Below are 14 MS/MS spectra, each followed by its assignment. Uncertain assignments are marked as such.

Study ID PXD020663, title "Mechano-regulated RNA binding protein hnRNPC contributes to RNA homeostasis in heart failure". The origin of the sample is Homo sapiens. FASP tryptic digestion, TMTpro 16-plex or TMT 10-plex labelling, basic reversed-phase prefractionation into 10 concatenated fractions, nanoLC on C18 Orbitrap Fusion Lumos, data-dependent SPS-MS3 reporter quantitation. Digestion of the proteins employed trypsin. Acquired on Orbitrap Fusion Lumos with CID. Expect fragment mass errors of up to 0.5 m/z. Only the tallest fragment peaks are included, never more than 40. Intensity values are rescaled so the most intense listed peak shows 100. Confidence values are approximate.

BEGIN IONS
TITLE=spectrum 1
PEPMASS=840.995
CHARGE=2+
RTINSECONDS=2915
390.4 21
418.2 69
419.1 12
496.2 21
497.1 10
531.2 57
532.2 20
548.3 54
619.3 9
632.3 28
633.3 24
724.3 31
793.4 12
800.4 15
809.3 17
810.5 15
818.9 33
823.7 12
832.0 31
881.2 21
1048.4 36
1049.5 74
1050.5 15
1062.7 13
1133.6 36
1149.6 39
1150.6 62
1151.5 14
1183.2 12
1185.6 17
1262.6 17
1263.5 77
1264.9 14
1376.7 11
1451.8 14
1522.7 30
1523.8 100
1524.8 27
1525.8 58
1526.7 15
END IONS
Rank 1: [TMTpro]-LITPAPSSLPHSR with an M+1 precursor
How sure: 65%
Runners-up: other (prob. 35%)
Explained peaks: b1+ (418.2), b1+ isotope (419.1), y4+ (496.2), b2+ (531.2), b2+ isotope (532.2), b3+ (632.3), b5+ (800.4), y10+ (1048.4), y11+ (1149.6), y12+ (1262.6)

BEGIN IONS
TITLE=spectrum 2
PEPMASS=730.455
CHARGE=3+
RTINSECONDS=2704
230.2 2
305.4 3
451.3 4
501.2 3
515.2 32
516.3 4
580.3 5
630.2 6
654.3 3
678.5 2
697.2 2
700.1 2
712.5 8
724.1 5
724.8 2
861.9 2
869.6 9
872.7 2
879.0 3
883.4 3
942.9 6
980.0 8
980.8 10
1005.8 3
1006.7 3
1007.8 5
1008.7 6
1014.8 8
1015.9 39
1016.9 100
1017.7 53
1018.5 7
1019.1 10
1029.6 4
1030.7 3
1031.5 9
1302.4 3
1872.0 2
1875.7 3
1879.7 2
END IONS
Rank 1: [TMTpro]-YK[TMTpro]EEFK[TMTpro]K[TMTpro] with an M+1 precursor
How sure: 60%
Runners-up: other (prob. 40%)
Explained peaks: y1+ (451.3), b3++ (515.2), b6++ (869.6), a2+ (872.7), b3+ (1029.6)

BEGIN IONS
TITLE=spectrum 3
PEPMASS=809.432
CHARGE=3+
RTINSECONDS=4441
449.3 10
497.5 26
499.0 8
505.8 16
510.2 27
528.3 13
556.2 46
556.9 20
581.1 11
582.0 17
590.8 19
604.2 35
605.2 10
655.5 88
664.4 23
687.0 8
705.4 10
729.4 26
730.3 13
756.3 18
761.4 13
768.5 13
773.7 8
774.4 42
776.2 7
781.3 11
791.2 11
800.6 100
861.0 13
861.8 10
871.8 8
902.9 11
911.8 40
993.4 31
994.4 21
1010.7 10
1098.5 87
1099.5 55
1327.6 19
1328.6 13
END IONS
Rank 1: [TMTpro]-LDPVAPITSEPPQATPSSNIS with an M+1 precursor
How sure: 90%
Runners-up: none in contention
Explained peaks: b6++ (449.3), b7++ (505.8), y6+ (604.2), y6+ isotope (605.2), b10-H2O++ (655.5), b10++ (664.4), y7+ (705.4), b4+ (729.4), b4+ isotope (730.3), b12++ (761.4), y8+ (776.2), b5+ (800.6), b14++ (861.0), b15++ (911.8), b7+ (1010.7), y11+ (1098.5), y11+ isotope (1099.5), b10+ (1327.6), b10+ isotope (1328.6)

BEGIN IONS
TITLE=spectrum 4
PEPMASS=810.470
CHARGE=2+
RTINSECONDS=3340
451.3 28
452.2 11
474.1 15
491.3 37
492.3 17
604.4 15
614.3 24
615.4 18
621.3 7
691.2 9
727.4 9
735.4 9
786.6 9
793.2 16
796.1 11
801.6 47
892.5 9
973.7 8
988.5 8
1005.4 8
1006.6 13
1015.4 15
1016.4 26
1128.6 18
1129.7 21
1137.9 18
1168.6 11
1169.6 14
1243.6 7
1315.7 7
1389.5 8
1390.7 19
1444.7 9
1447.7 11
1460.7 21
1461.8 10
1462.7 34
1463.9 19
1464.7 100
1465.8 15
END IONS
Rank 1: [TMTpro]-ADLSNSLYK[TMTpro] with an M+1 precursor
How sure: 99%
Runners-up: none in contention
Explained peaks: y1+ (451.3), y1+ isotope (452.2), b2+ (491.3), b3+ (604.4), y2+ (614.3), b4+ (691.2), y3+ (727.4), b6+ (892.5), b7-NH3+ (988.5), b7+ (1005.4), y6+ (1015.4), y7+ (1128.6), b8+ (1168.6), y8+ (1243.6)

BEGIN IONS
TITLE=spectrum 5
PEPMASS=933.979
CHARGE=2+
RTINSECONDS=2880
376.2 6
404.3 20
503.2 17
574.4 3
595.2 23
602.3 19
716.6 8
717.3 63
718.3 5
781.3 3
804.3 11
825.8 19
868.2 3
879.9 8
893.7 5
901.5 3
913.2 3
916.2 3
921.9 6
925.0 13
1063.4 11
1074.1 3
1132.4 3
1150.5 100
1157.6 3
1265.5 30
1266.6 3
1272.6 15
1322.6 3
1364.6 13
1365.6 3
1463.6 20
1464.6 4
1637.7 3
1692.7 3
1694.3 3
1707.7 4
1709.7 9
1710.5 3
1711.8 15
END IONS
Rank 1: [TMTpro]-VVVN[Deamidated]SPANADYQER
How sure: 99%
Runners-up: none in contention
Explained peaks: a1+ (376.2), b1+ (404.3), b2+ (503.2), a3+ (574.4), y4+ (595.2), b3+ (602.3), b4+ (717.3), b4+ isotope (718.3), y6+ (781.3), b5+ (804.3), b6+ (901.5), prec-H2O++ (925.0), y9+ (1063.4), y10-H2O+ (1132.4), y10+ (1150.5), b9+ (1157.6), y11+ (1265.5), y11+ isotope (1266.6), b10+ (1272.6), y12+ (1364.6), y12+ isotope (1365.6), y13+ (1463.6), y13+ isotope (1464.6), b13+ (1692.7)

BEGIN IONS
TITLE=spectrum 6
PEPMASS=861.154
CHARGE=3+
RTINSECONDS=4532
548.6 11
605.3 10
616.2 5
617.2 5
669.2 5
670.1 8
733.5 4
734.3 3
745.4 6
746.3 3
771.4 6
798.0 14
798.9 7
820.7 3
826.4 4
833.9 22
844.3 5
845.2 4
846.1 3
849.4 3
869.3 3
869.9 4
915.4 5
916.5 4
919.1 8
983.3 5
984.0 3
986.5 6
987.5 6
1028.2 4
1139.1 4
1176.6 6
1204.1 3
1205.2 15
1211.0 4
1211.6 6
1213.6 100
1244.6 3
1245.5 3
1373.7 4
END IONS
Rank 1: [TMTpro]-TQK[TMTpro]EIEQEAAVELSQLR with an M+1 precursor
How sure: 75%
Runners-up: [TMTpro]-TQK[TMTpro]EIEQ[Deamidated]EAAVELSQLR (prob. 20%)
A deamidated peptide is hard to tell from a heavier isotope of the unmodified one.
Explained peaks (best match): b4++ (548.6), b5++ (605.3), y5+ (616.2), b7++ (733.5), y6+ (745.4), y6+ isotope (746.3), b8++ (798.0), y7-H2O+ (826.4), b9++ (833.9), y8+ (915.4), y9+ (986.5)

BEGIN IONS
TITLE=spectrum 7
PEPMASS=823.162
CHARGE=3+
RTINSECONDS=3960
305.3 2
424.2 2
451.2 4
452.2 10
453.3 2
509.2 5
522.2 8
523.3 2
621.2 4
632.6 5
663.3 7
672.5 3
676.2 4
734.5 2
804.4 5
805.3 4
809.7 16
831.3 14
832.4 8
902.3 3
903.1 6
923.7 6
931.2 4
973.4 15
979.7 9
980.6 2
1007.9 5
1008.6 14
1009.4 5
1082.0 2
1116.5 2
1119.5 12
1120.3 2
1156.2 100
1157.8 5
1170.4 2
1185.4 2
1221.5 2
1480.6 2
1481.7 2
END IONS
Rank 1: [TMTpro]-FGPGPPC[Carbamidomethyl]VSK[TMTpro]PLVAK[TMTpro] with an M+1 precursor
How sure: 99%
Runners-up: none in contention
Explained peaks: a1+ (424.2), y1+ (451.2), b1+ (452.2), b1+ isotope (453.3), b2+ (509.2), y2+ (522.2), y2+ isotope (523.3), y3+ (621.2), b4+ (663.3), y4+ (734.5), b10-H2O++ (809.7), y5+ (831.3), y5+ isotope (832.4), y11++ (902.3), b12++ (923.7), y12++ (931.2), b13++ (973.4), y13++ (979.7), y14++ (1007.9), b14++ (1008.6), b8+ (1116.5)

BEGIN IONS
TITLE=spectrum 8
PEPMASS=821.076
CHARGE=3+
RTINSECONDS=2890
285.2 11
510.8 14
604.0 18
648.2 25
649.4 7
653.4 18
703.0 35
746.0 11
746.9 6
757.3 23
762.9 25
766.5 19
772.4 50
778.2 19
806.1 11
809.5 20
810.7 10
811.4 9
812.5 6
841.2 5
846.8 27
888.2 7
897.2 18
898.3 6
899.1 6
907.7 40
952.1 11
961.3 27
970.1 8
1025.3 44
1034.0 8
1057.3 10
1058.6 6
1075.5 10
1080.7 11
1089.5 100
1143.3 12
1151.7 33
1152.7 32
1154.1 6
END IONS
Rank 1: [TMTpro]-TIETRDGEVVSEATQQQHE
How sure: 99%
Runners-up: none in contention
Explained peaks: y2+ (285.2), b6++ (510.8), b8++ (604.0), b3+ (648.2), b3+ isotope (649.4), b9++ (653.4), b10++ (703.0), b18+++ (772.4), b12++ (811.4), y7+ (841.2), b13++ (846.8), b14++ (897.2), y16++ (907.7), b15-H2O++ (952.1), b15++ (961.3), b16++ (1025.3), y9+ (1057.3), b17++ (1089.5)

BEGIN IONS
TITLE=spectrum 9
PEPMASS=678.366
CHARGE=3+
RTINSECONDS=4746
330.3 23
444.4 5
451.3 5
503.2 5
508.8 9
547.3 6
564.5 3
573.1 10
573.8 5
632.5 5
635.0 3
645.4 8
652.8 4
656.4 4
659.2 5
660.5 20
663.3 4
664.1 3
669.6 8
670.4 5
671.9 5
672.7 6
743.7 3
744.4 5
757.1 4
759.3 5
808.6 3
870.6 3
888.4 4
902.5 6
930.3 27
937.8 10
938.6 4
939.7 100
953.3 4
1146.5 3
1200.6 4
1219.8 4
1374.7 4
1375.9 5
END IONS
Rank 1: [TMTpro]-IQ[Deamidated]LVEEELDRAQER
How sure: 90%
Runners-up: none in contention
Explained peaks: y5++ (330.3), y7++ (444.4), y4+ (503.2), y8++ (508.8), b2+ (547.3), y9++ (573.1), a3+ (632.5), y5+ (659.2), b3+ (660.5), b4+ (759.3), y13++ (808.6), b5+ (888.4), b13++ (930.3), b7+ (1146.5), b9+ (1374.7)

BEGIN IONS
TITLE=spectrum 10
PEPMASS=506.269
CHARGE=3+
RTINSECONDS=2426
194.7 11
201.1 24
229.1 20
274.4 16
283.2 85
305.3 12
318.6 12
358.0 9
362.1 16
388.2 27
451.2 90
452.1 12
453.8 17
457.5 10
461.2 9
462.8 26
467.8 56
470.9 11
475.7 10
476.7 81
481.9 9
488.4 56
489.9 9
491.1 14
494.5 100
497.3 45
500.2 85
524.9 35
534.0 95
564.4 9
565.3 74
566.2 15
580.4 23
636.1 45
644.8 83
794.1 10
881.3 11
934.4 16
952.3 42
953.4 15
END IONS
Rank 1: DLEAHIDSANK[TMTpro]
How sure: 99%
Runners-up: none in contention
Explained peaks: a2+ (201.1), b2+ (229.1), y3++ (318.6), b3+ (358.0), y4++ (362.1), y1+ (451.2), y1+ isotope (452.1), b9++ or y6++ (476.7), prec-H2O+++ (500.2), b10-H2O++ (524.9), b10++ (534.0), y2+ (565.3), y8++ (580.4), y9++ (644.8), b7+ (794.1), b8+ (881.3), y6-NH3+ or b9-H2O+ (934.4), b9+ (952.3), b9+ isotope (953.4)

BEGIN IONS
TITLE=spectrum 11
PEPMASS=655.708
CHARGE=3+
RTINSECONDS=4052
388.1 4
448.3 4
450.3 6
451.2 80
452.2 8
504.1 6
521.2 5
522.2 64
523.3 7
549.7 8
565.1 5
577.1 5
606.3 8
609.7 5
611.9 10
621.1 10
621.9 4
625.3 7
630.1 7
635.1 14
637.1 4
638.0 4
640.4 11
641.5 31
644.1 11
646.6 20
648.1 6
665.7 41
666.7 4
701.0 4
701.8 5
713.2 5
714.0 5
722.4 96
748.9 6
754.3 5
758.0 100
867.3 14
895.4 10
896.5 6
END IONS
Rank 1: GQNVQQVIYATGALAK[TMTpro]
How sure: 85%
Runners-up: other (prob. 15%)
Explained peaks: y1+ (451.2), y1+ isotope (452.2), y2+ (522.2), y2+ isotope (523.3), y8++ (549.7), y9++ (606.3), b12-H2O++ (621.1), y3+ (635.1), b13++ (665.7), b14++ (722.4), b7+ (754.3), b15++ (758.0), b8+ (867.3)

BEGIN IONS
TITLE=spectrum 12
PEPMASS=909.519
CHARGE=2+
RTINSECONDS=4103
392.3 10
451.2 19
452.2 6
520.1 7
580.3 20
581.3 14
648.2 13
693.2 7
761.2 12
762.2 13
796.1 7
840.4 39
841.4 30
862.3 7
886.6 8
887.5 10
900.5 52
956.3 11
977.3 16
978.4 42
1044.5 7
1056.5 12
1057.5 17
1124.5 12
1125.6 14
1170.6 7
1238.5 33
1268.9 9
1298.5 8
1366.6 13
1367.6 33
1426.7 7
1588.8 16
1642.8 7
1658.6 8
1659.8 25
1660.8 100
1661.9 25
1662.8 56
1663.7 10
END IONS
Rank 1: [TMTpro]-SQQLTDFIEK[TMTpro] with an M+1 precursor
How sure: 99%
Runners-up: none in contention
Explained peaks: b1+ (392.3), y1+ (451.2), y1+ isotope (452.2), b2+ (520.1), y2+ (580.3), b3+ (648.2), y3+ (693.2), b4+ (761.2), y4+ (840.4), b5+ (862.3), b6+ (977.3), y6+ (1056.5), b7+ (1124.5), b9+ (1366.6)

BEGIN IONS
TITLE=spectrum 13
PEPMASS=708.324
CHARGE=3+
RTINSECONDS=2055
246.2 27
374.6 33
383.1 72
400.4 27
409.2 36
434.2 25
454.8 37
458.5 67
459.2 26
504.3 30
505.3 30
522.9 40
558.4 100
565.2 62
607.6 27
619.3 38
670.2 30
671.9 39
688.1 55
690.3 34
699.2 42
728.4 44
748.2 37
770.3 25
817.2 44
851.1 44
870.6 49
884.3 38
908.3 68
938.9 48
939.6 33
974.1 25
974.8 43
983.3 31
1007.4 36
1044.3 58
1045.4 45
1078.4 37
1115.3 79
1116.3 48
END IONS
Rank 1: [TMTpro]-EANEC[Carbamidomethyl]VAC[Carbamidomethyl]NC[Carbamidomethyl]NLHAR with an M+1 precursor
How sure: 99%
Runners-up: none in contention
Explained peaks: y2+ (246.2), y3+ (383.1), b1+ (434.2), y11+++ (459.2), b6++ (504.3), b2+ (505.3), y8++ (522.9), y9++ (558.4), y10++ (607.6), b3+ (619.3), y11++ (688.1), b4+ (748.2), y6+ (770.3), b12++ (870.6), y7+ (884.3), b5+ (908.3), b13++ (938.9), b14++ (974.8), b6+ (1007.4), y8+ (1044.3), y8+ isotope (1045.4), b7+ (1078.4), y9+ (1115.3), y9+ isotope (1116.3)

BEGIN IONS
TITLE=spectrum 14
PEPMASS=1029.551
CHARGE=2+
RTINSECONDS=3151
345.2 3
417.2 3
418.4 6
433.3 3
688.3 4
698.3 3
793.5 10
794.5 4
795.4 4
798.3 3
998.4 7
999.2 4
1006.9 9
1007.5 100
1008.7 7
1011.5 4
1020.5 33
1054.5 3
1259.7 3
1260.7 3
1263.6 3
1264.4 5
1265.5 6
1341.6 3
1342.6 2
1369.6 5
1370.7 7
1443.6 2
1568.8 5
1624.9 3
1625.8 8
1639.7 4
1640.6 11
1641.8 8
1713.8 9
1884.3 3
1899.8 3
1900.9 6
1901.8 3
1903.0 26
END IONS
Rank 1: [TMTpro]-QGPTPTATSNPIQDGLR with an M+1 precursor
How sure: 70%
Runners-up: other (prob. 30%)
Explained peaks: y3+ (345.2), b1+ (433.3), b4+ (688.3), y7+ (798.3), b10+ (1259.7), y13+ (1369.6), y16+ (1624.9)